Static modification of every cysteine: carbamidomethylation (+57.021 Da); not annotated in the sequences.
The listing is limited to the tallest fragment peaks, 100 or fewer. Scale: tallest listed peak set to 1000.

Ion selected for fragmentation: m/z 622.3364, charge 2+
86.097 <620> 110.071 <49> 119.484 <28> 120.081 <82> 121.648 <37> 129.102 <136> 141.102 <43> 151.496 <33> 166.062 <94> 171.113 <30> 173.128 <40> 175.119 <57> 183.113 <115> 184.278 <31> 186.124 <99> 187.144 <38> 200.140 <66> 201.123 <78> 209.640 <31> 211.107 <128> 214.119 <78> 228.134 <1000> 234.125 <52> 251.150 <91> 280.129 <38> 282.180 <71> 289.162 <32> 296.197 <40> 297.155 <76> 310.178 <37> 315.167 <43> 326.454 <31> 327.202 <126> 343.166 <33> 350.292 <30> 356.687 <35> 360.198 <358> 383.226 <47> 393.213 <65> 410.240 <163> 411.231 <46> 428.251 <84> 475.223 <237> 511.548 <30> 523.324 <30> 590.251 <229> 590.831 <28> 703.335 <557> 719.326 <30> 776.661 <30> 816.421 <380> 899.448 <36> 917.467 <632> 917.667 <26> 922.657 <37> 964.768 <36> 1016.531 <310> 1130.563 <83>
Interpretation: INVTILDDAGGR - 0.99
Elemental formula: C52H90N16O19
Theoretical neutral mass: 1242.6568 Da
Precursor error: +1.2 ppm
Bonds covered: 10 of 11
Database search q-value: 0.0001
From protein: Uncharacterized protein (ASPBRDRAFT_179032, A0A1L9UH85)
Precursor neutral mass: 1242.658 Da
Marked peaks: 175.119: y1 | 289.162: y3 | 360.198: y4 | 475.223: y5 | 590.251: y6 | 703.335: y7 | 816.421: y8 | 917.467: y9 | 1016.531: y10 | 1130.563: y11 | 228.134: b2 | 327.202: b3 | 428.251: b4 | 899.448: y9-H2O | 211.107: b2-NH3 | 310.178: b3-NH3 | 410.240: b4-H2O | 523.324: b5-H2O | 200.140: a2 | 173.128: VT-CO internal | 183.113: VT-H2O internal | 186.124: NV-CO internal | 201.123: VT internal | 214.119: NV internal | 297.155: NVT-H2O internal | 315.167: NVT internal | 86.097: imm. L/I

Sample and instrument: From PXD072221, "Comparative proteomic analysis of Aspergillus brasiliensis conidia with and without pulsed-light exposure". Sample organism: Aspergillus brasiliensis CBS 101740. Conditions of this sample: strain: CBS 101740; material: conidia; treatment: untreated control; dose: 0 J/cm2. Proteins were proteolysed with trypsin. Instrument for these spectra: Q Exactive HF.